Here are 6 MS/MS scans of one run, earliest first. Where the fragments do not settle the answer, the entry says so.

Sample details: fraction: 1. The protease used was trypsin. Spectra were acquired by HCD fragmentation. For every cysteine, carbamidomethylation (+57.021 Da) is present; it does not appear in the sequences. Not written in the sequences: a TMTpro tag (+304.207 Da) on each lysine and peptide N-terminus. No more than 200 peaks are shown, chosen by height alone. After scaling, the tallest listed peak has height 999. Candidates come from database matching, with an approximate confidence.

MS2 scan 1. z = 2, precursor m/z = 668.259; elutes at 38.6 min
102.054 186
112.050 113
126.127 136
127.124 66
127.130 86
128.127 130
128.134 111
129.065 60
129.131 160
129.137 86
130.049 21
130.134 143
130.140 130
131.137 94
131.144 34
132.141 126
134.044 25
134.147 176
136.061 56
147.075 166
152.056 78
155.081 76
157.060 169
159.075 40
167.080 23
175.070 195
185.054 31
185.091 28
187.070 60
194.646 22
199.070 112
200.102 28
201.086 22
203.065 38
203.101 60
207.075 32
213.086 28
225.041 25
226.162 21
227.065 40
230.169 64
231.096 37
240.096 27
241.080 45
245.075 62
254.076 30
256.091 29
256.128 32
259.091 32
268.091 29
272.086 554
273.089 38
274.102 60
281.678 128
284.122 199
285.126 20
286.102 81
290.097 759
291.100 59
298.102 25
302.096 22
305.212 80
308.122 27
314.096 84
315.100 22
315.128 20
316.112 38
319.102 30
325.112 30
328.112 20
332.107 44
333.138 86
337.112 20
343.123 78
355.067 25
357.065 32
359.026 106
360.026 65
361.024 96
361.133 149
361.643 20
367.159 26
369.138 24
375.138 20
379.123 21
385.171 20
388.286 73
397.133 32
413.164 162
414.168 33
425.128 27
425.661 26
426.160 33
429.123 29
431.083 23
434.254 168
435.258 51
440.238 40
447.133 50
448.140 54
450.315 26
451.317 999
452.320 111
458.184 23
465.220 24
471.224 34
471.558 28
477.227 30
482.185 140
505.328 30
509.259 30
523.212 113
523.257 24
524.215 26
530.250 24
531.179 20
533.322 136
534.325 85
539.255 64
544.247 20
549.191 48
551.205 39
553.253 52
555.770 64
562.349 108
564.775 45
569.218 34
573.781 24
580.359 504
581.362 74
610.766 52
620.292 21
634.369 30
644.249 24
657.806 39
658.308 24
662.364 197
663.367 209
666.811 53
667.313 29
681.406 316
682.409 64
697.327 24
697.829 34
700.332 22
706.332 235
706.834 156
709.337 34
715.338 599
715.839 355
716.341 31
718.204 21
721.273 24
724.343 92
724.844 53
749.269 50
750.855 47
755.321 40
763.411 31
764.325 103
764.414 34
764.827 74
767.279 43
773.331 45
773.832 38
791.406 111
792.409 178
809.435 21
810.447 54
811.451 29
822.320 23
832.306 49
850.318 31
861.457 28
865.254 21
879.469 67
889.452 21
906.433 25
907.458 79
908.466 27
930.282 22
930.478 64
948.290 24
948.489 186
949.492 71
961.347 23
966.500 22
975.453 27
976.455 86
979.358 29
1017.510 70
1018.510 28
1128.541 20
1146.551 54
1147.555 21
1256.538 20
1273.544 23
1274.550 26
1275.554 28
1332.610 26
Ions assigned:
662.36 → b3
102.05 → immonium E
134.15 → reporter
434.25 → b1
129.13 → reporter
130.13 → reporter
533.32 → b2
126.13 → reporter
130.14 → reporter
128.13 → reporter
132.14 → reporter
128.13 → reporter
791.41 → b4
131.14 → reporter
127.13 → reporter
129.14 → reporter
534.33 → b2 isotope
305.21 → intact tag
127.12 → reporter
245.08 → y2-H2O
435.26 → b1 isotope
447.13 → y4-H3PO4
332.11 → y3-H3PO4
131.14 → reporter
763.41 → a4
505.33 → a2
634.37 → a3
975.45 → b6-H3PO4
906.43 → b5
Interpretation: EVEEDS[Phospho]ED
Reliability: 0.55
Could also be: something unlisted, probability 0.45

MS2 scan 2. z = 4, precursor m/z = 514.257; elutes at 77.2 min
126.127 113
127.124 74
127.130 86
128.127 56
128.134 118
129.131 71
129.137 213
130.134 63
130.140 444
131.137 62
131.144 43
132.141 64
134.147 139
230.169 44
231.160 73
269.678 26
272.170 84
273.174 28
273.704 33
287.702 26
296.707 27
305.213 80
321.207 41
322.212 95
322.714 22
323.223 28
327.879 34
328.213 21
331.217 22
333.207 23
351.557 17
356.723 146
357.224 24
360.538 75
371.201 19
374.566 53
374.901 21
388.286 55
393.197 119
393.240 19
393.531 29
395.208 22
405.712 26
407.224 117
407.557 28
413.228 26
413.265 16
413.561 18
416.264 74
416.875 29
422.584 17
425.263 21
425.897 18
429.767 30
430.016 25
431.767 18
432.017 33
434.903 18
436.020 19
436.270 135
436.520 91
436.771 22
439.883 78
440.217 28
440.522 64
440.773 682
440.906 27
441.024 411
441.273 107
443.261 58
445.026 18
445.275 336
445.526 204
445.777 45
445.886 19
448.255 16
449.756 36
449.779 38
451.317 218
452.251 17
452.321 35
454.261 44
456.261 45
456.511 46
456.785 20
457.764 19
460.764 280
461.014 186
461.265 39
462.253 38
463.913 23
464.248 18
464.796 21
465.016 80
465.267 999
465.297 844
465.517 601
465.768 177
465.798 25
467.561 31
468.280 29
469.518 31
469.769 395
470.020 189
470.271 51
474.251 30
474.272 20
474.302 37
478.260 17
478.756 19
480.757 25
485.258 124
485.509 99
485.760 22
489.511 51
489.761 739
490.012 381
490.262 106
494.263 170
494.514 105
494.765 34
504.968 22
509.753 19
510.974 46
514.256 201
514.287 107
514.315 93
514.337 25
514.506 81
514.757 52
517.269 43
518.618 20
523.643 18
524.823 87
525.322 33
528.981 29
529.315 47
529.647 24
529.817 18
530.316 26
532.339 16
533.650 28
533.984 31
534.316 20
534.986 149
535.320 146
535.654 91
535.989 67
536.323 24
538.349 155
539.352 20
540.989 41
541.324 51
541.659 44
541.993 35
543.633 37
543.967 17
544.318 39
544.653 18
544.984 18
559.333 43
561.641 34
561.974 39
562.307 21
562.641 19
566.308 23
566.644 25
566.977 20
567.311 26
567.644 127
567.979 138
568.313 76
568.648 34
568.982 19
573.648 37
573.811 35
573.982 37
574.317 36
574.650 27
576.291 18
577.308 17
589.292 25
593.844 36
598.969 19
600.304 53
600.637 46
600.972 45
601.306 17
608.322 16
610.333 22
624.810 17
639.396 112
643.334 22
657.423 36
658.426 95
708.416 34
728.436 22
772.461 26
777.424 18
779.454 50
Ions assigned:
489.76 → precursor-H3PO4⁴⁺
130.14 → reporter
490.01 → precursor-H3PO4⁴⁺ isotope
451.32 → y1
129.14 → reporter
514.26 → precursor⁴⁺
538.35 → y2
134.15 → reporter
393.20 → b6³⁺
128.13 → reporter
126.13 → reporter
639.40 → y3
490.26 → precursor-H3PO4⁴⁺ 2nd isotope
322.21 → b3-H3PO4²⁺
524.82 → y7-H3PO4²⁺
127.13 → reporter
305.21 → intact tag
127.12 → reporter
231.16 → b1²⁺
129.13 → reporter
132.14 → reporter
130.13 → reporter
131.14 → reporter
128.13 → reporter
779.45 → y5-H3PO4
517.27 → y6²⁺
131.14 → reporter
462.25 → b5-H3PO4²⁺
574.32 → y7²⁺ isotope
452.32 → y1 isotope
573.81 → y7²⁺
708.42 → y4-H3PO4
525.32 → y7-H3PO4²⁺ isotope
393.53 → b6³⁺ isotope
416.88 → b7³⁺
468.28 → y6-H3PO4²⁺
287.70 → b2²⁺
269.68 → y2²⁺
405.71 → b4-H3PO4²⁺
589.29 → b6²⁺
322.71 → b3-H3PO4²⁺ isotope
539.35 → y2 isotope
509.75 → precursor-H2O⁴⁺
371.20 → b3²⁺
624.81 → b7²⁺
608.32 → y8-H3PO4²⁺
Interpretation: RLS[Phospho]S[Phospho]LRAS[Phospho]TSK
Reliability: 0.90

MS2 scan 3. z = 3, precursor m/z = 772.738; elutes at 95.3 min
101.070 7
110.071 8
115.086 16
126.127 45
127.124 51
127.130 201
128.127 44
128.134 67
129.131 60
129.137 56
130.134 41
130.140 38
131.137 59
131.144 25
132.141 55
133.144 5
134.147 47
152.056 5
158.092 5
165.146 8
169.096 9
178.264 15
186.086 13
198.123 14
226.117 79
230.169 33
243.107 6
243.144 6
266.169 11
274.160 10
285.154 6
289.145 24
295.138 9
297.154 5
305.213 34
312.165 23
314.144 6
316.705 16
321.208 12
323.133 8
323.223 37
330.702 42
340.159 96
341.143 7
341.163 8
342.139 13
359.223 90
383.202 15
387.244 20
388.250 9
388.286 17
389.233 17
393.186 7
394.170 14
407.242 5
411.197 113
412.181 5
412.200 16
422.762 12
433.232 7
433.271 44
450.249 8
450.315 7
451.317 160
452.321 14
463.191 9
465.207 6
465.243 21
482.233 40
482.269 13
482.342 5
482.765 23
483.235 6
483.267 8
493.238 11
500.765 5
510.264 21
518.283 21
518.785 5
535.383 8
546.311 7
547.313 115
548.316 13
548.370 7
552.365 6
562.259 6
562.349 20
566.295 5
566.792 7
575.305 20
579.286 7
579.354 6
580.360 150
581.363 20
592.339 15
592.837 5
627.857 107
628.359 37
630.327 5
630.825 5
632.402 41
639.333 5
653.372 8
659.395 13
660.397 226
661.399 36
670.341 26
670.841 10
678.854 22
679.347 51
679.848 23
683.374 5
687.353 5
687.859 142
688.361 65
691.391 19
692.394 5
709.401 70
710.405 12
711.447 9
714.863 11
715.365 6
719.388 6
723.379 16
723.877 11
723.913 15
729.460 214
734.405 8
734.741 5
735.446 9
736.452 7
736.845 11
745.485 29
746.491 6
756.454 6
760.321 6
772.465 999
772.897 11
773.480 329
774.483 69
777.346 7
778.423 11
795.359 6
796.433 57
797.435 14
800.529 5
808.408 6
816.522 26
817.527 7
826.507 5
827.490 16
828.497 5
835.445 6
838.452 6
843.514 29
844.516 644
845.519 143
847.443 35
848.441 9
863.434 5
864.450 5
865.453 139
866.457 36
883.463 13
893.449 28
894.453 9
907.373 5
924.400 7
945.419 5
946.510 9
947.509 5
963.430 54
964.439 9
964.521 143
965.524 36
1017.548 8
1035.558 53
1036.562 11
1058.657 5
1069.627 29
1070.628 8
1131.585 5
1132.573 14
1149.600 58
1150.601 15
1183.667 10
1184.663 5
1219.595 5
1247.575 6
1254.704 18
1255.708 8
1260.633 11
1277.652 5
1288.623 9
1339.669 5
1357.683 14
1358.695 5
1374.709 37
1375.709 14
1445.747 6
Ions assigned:
844.52 → b5
660.40 → b3
127.13 → reporter
451.32 → y1
580.36 → y2
845.52 → b5 isotope
964.52 → y6-H3PO4
687.86 → y10-H3PO4²⁺
865.45 → y5-H3PO4
547.31 → b2
411.20 → internal-APQN
340.16 → internal-PQN
226.12 → internal-PQ
709.40 → y3
128.13 → reporter
688.36 → y10-H3PO4²⁺ isotope
129.13 → reporter
131.14 → reporter
1149.60 → y8-H3PO4
796.43 → y4
129.14 → reporter
132.14 → reporter
963.43 → y5
1035.56 → y7-H3PO4
127.12 → reporter
134.15 → reporter
126.13 → reporter
433.27 → b1
128.13 → reporter
130.13 → reporter
632.40 → a3
130.14 → reporter
1374.71 → y10-H3PO4
661.40 → b3 isotope
866.46 → y5-H3PO4 isotope
965.52 → y6-H3PO4 isotope
305.21 → intact tag
1069.63 → b7
816.52 → a5
131.14 → reporter
482.77 → y6-H3PO4²⁺
510.26 → internal-PQNAV
518.28 → y7-H3PO4²⁺
575.31 → y8-H3PO4²⁺
562.35 → y2-H2O
581.36 → y2 isotope
691.39 → y3-H2O
1254.70 → b9
723.38 → y11-H3PO4²⁺
412.20 → internal-APQN isotope
827.49 → b5-NH3
1150.60 → y8-H3PO4 isotope
452.32 → y1 isotope
797.44 → y4 isotope
1375.71 → y10-H3PO4 isotope
198.12 → internal-PQ-CO
186.09 → internal-NA
548.32 → b2 isotope
710.41 → y3 isotope
736.85 → y10²⁺
723.88 → y11-H3PO4²⁺ isotope
778.42 → y4-H2O
1036.56 → y7-H3PO4 isotope
1183.67 → b8
169.10 → internal-AP
964.44 → y5 isotope
483.27 → y6-H3PO4²⁺ isotope
1255.71 → b9 isotope
341.16 → internal-PQN isotope
1070.63 → b7 isotope
817.53 → a5 isotope
101.07 → immonium Q
433.23 → y5-H3PO4²⁺
756.45 → b4-NH3
285.15 → internal-NAV
1247.58 → y8
243.11 → internal-QN
1445.75 → y11-H3PO4
314.14 → internal-QNA
639.33 → y9-H3PO4²⁺
1184.66 → b8 isotope
133.14 → reporter
1277.65 → y9-H3PO4
158.09 → internal-NA-CO
692.39 → y3-H2O isotope
297.15 → internal-APQ
945.42 → y5-H2O
828.50 → b5-NH3 isotope
826.51 → b5-H2O
518.79 → y7-H3PO4²⁺ isotope
Interpretation: QNLLAPQNAVS[Phospho]SEEK
Reliability: 0.90
Could also be: QNLLAPQNAVSS[Phospho]EEK, probability 0.05
Too few site-determining ions to place the modification firmly.

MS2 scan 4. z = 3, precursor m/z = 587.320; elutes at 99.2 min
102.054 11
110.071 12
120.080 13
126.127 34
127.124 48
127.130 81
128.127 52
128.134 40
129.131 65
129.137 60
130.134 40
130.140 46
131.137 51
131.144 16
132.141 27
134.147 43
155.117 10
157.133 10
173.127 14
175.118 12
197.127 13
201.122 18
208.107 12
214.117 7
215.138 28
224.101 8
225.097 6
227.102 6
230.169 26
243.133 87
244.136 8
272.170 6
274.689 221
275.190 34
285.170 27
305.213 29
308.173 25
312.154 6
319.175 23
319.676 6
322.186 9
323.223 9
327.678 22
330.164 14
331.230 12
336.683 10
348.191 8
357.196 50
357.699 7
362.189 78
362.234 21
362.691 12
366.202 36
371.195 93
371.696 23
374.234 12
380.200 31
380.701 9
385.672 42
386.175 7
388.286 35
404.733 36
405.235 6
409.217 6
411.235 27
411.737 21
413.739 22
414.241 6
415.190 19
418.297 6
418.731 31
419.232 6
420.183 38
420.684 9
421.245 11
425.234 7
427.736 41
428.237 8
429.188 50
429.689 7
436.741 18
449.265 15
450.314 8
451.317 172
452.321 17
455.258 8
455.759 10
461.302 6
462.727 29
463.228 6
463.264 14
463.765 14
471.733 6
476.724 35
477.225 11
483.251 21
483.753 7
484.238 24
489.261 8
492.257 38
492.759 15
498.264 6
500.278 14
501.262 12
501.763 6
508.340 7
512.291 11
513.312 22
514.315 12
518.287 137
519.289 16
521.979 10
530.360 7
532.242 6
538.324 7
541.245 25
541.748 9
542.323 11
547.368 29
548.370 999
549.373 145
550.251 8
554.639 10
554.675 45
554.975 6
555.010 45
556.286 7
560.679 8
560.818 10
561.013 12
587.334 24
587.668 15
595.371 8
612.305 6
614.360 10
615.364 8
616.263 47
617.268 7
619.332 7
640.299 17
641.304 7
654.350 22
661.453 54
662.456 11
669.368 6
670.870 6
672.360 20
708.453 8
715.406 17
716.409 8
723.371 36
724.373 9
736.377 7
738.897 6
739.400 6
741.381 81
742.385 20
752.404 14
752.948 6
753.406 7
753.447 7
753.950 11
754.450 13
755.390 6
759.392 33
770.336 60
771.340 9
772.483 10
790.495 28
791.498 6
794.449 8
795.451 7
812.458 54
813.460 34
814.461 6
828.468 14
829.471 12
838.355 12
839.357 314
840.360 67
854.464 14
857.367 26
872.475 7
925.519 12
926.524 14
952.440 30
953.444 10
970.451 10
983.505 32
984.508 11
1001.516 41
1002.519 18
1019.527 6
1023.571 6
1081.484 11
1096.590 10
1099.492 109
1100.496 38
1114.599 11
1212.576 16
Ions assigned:
548.37 → y2
839.36 → b6-H2O
274.69 → y2²⁺
451.32 → y1
549.37 → y2 isotope
518.29 → b3-H3PO4
1099.49 → b8
243.13 → internal-LE
127.13 → reporter
840.36 → b6-H2O isotope
129.13 → reporter
770.34 → b5
129.14 → reporter
661.45 → y3
128.13 → reporter
131.14 → reporter
127.12 → reporter
616.26 → b3
130.14 → reporter
134.15 → reporter
1001.52 → b8-H3PO4
130.13 → reporter
128.13 → reporter
1100.50 → b8 isotope
275.19 → y2²⁺ isotope
126.13 → reporter
759.39 → b6-H3PO4
952.44 → b7-H2O
305.21 → intact tag
790.50 → y4
215.14 → internal-LE-CO
132.14 → reporter
857.37 → b6
484.24 → internal-PGSLE
362.23 → b1
672.36 → b5-H3PO4
201.12 → internal-SL
1002.52 → b8-H3PO4 isotope
452.32 → y1 isotope
1212.58 → b9
519.29 → b3-H3PO4 isotope
131.14 → reporter
449.27 → b2
173.13 → internal-SL-CO
330.16 → internal-SLE
331.23 → y3²⁺
1081.48 → b8-H2O
662.46 → y3 isotope
1114.60 → b9-H3PO4
102.05 → immonium E
970.45 → b7
772.48 → y4-H2O
953.44 → b7-H2O isotope
771.34 → b5 isotope
244.14 → internal-LE isotope
530.36 → y2-H2O
872.48 → b7-H3PO4
617.27 → b3 isotope
791.50 → y4 isotope
312.15 → internal-SLE-H2O
Interpretation: GSS[Phospho]PGSLEIPK
Reliability: 0.98

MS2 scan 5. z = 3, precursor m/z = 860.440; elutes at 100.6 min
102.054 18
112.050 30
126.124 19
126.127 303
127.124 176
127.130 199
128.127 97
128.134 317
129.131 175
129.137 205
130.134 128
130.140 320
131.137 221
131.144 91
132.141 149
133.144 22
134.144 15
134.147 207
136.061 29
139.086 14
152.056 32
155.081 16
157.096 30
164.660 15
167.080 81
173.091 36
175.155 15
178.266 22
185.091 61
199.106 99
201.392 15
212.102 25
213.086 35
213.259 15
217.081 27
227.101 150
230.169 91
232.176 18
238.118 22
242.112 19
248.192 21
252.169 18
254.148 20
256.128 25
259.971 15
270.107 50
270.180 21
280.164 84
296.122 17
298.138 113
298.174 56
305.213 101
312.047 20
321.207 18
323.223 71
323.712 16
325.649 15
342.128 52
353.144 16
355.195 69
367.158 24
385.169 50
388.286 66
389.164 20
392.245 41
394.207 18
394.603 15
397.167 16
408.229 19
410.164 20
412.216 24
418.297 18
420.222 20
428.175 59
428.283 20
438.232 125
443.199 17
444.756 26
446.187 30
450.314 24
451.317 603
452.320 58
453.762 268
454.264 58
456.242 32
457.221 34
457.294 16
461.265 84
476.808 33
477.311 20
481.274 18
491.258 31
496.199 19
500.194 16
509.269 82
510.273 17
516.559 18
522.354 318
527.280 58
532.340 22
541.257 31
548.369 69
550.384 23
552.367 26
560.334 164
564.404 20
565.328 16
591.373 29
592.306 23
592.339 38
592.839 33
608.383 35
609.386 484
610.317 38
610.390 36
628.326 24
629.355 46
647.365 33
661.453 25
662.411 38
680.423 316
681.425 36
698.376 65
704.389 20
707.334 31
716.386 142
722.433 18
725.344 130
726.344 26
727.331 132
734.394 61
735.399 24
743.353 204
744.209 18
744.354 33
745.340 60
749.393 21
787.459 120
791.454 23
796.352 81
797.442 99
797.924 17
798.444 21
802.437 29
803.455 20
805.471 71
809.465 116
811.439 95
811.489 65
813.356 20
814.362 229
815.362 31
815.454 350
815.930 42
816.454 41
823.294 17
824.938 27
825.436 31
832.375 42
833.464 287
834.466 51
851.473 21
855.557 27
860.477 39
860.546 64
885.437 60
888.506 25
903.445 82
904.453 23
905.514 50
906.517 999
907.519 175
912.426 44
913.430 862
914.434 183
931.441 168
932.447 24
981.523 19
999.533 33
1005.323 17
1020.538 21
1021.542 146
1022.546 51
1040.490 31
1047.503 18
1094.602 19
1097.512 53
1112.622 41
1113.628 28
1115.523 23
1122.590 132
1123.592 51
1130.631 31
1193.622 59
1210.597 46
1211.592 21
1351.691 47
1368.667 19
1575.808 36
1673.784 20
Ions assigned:
906.52 → y6
913.43 → b6-H2O
451.32 → y1
609.39 → y3
130.14 → reporter
522.35 → y2
128.13 → reporter
680.42 → y4
126.13 → reporter
833.46 → b6-H3PO4
453.76 → y6²⁺
814.36 → b5-H2O
131.14 → reporter
134.15 → reporter
129.14 → reporter
127.13 → reporter
914.43 → b6-H2O isotope
127.12 → reporter
129.13 → reporter
907.52 → y6 isotope
931.44 → b6
560.33 → b3-H3PO4
227.10 → internal-PE
132.14 → reporter
1021.54 → y7
727.33 → b4-H2O
1122.59 → y8
130.13 → reporter
809.47 → y5
298.14 → internal-PEA
305.21 → intact tag
199.11 → internal-PE-CO
128.13 → reporter
131.14 → reporter
280.16 → internal-PSL-H2O
461.27 → b2-H3PO4
903.45 → a6
167.08 → internal-PS-H2O
355.20 → internal-PSLG
734.39 → b5-H3PO4
185.09 → internal-PS
745.34 → b4
1193.62 → y9
454.26 → y6²⁺ isotope
452.32 → y1 isotope
527.28 → internal-PSLGTA
298.17 → internal-PSL
1097.51 → b8-H2O
342.13 → internal-DPE
1022.55 → y7 isotope
834.47 → b6-H3PO4 isotope
1123.59 → y8 isotope
385.17 → internal-ATDP
1351.69 → y11
1210.60 → b9-H2O
815.93 → y14-H2O²⁺
832.38 → b5
392.25 → b1
662.41 → y4-H2O
610.39 → y3 isotope
681.43 → y4 isotope
1575.81 → b14-H3PO4
173.09 → internal-TA
213.09 → internal-DP
647.37 → b4-H3PO4
456.24 → internal-PSLGT
1130.63 → b9-H3PO4
825.44 → y14²⁺ isotope
815.36 → b5-H2O isotope
157.10 → internal-PS-CO
591.37 → y3-H2O
824.94 → y14²⁺
217.08 → internal-TD
444.76 → y6-H2O²⁺
888.51 → y6-H2O
735.40 → b5-H3PO4 isotope
932.45 → b6 isotope
904.45 → a6 isotope
1115.52 → b8
791.45 → y5-H2O
133.14 → reporter
1211.59 → b9-H2O isotope
389.16 → internal-TATD
1673.78 → b14
126.12 → reporter
1368.67 → b11-H2O
102.05 → immonium E
155.08 → internal-TA-H2O
134.14 → reporter
Interpretation: SS[Phospho]VSSVPSLGTATDPEASAK
Reliability: 0.98

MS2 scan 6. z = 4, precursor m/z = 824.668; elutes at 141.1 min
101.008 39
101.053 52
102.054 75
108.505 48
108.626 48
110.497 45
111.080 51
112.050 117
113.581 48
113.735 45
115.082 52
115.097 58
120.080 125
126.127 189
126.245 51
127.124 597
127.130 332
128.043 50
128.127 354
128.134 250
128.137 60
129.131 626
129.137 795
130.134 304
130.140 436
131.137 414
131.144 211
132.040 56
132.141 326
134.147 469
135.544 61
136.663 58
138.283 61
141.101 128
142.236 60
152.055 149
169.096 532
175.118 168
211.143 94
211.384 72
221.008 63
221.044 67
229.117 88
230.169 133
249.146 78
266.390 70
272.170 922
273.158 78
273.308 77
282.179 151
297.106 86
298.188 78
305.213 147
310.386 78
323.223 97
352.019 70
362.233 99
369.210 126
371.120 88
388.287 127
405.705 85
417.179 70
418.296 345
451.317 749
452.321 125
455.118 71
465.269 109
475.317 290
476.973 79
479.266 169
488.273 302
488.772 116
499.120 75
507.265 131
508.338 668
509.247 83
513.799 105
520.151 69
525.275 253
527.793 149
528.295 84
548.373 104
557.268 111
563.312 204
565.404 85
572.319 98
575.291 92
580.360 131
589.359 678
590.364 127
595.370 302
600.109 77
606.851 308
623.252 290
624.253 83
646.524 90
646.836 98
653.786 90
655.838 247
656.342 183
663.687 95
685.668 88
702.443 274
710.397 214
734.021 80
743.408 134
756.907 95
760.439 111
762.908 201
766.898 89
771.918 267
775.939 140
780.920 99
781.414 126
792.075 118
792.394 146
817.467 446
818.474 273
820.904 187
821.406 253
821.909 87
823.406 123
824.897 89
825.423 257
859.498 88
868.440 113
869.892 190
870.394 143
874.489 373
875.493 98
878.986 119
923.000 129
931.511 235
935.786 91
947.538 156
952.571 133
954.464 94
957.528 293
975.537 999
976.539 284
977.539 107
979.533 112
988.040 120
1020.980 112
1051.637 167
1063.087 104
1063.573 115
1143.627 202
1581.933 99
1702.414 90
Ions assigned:
975.54 → b7
272.17 → y2
129.14 → reporter
589.36 → b3
129.13 → reporter
127.12 → reporter
134.15 → reporter
817.47 → b5
130.14 → reporter
131.14 → reporter
874.49 → b6
128.13 → reporter
127.13 → reporter
132.14 → reporter
606.85 → y9-H3PO4²⁺
130.13 → reporter
957.53 → b7-H2O
623.25 → y5
475.32 → b2
976.54 → b7 isotope
702.44 → b4
818.47 → b5 isotope
821.41 → y13-H3PO4²⁺ isotope
525.28 → y5-H3PO4
128.13 → reporter
655.84 → y9²⁺
131.14 → reporter
1143.63 → b9
869.89 → y13²⁺
126.13 → reporter
820.90 → y13-H3PO4²⁺
656.34 → y9²⁺ isotope
175.12 → y1
947.54 → a7
282.18 → internal-PAL
305.21 → intact tag
792.39 → y12-H3PO4²⁺
870.39 → y13²⁺ isotope
590.36 → b3 isotope
369.21 → internal-PALS
120.08 → immonium F
977.54 → b7 2nd isotope
362.23 → b1
646.84 → y9-H2O²⁺
875.49 → b6 isotope
821.91 → y13-H3PO4²⁺ 2nd isotope
624.25 → y5 isotope
128.14 → reporter
Interpretation: GLNLDGTPALSTLGGFS[Phospho]PASKPSS[Phospho]PR
Reliability: 0.85
Could also be: GLNLDGTPALSTLGGFS[Phospho]PASKPS[Phospho]SPR, probability 0.10
Too few site-determining ions to place the modification firmly.